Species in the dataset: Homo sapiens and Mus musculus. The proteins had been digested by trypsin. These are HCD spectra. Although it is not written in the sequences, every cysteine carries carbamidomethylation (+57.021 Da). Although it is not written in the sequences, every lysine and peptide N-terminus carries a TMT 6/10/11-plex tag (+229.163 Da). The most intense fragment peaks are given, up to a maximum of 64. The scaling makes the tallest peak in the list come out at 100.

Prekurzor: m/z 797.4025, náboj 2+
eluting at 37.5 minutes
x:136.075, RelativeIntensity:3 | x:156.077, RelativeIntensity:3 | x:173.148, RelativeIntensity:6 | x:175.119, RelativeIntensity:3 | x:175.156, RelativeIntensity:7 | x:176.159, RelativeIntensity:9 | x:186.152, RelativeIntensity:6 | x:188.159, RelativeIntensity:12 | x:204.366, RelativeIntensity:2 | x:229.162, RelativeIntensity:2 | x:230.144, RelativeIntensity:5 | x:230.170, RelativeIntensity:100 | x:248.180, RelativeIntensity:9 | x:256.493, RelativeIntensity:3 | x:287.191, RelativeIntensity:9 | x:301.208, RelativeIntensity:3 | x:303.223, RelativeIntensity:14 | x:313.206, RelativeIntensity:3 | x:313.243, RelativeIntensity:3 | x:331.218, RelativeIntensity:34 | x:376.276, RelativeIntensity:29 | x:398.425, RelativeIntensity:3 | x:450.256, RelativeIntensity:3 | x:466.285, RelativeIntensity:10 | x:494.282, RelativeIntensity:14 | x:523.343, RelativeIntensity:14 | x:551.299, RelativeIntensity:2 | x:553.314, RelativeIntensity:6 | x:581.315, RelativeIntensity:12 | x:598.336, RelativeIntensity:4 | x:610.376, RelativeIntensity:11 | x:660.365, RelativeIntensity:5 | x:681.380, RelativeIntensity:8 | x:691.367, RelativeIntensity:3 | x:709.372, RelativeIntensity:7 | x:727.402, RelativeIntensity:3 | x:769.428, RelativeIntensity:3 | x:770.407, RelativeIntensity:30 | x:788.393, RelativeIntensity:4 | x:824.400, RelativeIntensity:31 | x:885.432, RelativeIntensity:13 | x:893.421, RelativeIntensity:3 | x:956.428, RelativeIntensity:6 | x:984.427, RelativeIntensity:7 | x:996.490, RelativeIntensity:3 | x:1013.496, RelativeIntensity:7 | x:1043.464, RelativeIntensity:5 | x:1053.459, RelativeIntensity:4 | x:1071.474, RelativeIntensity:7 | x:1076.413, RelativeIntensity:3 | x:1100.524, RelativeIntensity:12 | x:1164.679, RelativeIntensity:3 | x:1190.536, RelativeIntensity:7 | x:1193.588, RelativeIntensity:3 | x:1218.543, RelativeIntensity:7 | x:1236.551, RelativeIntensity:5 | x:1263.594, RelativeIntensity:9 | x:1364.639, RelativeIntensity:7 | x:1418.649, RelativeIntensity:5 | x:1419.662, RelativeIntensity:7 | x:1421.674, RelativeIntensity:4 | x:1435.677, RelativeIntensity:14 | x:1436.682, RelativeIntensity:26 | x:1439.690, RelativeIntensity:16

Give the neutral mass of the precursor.
Take the m/z, subtract 1.00728, multiply what remains by 2, and you get 1592.790 Da.

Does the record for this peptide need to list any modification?
No, none.

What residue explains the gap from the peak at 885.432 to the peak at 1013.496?
The separation is 128.064, consistent with glutamine (Q) at residue mass 128.059.

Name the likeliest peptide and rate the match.
TYSQDCSFK (99%)

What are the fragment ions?
136.075: immonium Y; 230.170: cleaved tag; 303.223: a1; 331.218: b1; 376.276: y1; 466.285: a2; 494.282: b2; 523.343: y2; 553.314: a3; 581.315: b3; 610.376: y3; 681.380: a4; 691.367: b4-18; 709.372: b4; 770.407: y4; 788.393: precursor-18^2+; 824.400: b5; 885.432: y5; 956.428: a6; 984.427: b6; 1013.496: y6; 1043.464: a7; 1053.459: b7-18; 1071.474: b7; 1100.524: y7; 1190.536: a8; 1218.543: b8; 1263.594: y8

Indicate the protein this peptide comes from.
Protein polybromo-1 (PBRM1, Q86U86, Homo sapiens), residues 946 to 954 (shared; other genes: 1).

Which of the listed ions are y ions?
y1, y2, y3, y4, y5, y6, y7 and y8.

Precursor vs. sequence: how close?
-0.4 ppm, based on a calculated m/z of 797.4028.

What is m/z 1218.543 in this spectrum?
The ion b8 accounts for m/z 1218.543: the first 8 residues (TYSQDCSF), charge 1+.